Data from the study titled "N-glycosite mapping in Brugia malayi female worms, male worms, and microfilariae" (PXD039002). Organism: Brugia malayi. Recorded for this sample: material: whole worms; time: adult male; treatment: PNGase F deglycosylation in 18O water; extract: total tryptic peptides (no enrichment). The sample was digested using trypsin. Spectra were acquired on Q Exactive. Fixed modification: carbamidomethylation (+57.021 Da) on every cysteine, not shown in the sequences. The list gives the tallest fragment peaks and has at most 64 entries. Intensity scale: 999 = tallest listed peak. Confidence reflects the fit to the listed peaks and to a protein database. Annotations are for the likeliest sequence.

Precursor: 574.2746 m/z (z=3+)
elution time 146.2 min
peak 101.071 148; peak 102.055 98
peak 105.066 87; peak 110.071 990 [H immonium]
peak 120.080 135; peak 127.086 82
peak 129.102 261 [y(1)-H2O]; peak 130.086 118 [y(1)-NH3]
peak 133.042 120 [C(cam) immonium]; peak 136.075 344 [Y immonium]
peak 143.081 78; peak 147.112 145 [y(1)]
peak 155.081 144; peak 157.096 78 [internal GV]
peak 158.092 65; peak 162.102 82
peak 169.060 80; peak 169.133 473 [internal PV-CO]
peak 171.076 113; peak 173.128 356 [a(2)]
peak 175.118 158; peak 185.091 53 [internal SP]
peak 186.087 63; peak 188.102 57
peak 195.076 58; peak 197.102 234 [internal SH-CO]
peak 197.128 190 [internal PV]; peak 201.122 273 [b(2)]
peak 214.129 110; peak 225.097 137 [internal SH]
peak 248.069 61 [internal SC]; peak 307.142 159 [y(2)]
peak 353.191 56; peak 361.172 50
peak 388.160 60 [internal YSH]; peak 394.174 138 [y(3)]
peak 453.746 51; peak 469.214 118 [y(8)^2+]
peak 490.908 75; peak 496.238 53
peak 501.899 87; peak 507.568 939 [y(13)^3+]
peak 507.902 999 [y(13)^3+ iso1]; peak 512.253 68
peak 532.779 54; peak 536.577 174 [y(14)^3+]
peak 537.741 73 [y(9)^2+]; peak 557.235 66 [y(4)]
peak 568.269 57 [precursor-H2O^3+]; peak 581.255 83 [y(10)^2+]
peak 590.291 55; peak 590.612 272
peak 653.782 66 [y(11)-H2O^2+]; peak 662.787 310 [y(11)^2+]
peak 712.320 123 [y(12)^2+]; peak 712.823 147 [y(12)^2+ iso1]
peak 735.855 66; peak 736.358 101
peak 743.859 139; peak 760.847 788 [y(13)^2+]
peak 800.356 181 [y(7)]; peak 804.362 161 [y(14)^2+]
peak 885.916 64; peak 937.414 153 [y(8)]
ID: ISPVYSHHSGVYSCK
Reliability: confident, 99%
Mods: only the fixed ones
Mass error: -1.1 ppm
Explained intensity: 76%
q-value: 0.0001
Protein's organism: Brugia malayi
Neutral mass: 1719.802 Da
Order not fixed by the main ion series: S9-V11